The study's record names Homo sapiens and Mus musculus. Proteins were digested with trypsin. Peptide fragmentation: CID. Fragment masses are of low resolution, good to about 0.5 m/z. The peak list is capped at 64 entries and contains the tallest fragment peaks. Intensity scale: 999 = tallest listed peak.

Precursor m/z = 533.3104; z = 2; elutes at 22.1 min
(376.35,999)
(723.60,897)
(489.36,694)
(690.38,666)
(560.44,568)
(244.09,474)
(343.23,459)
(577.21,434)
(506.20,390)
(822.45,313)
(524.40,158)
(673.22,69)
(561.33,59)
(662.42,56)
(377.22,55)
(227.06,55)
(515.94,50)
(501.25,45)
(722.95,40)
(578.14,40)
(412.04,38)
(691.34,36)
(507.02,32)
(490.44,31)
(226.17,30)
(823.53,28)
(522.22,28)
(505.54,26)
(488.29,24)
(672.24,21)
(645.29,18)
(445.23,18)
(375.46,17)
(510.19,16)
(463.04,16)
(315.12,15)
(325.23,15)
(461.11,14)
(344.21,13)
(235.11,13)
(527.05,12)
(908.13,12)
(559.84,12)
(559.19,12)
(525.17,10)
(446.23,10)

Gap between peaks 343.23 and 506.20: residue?
Observed difference: 162.97. Matching residue: tyrosine (Y). Residue mass: 163.06.

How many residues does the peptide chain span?
Residues: 7.

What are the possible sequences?
DQVYALK(tmt)
Estimated probability: 99%
Other candidates: n/a

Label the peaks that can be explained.
226.17 (b2-H2O); 227.06 (b2-NH3); 244.09 (b2); 343.23 (b3); 376.35 (y1); 377.22 (y1 13C); 488.29 (b4-H2O); 489.36 (y2); 490.44 (y2 13C); 506.20 (b4); 507.02 (b4 13C); 524.40 (p-H2O(2+)); 560.44 (y3); 561.33 (y3 13C); 577.21 (b5); 578.14 (b5 13C); 662.42 (a6); 690.38 (b6); 691.34 (b6 13C); 723.60 (y4); 822.45 (y5); 823.53 (y5 13C)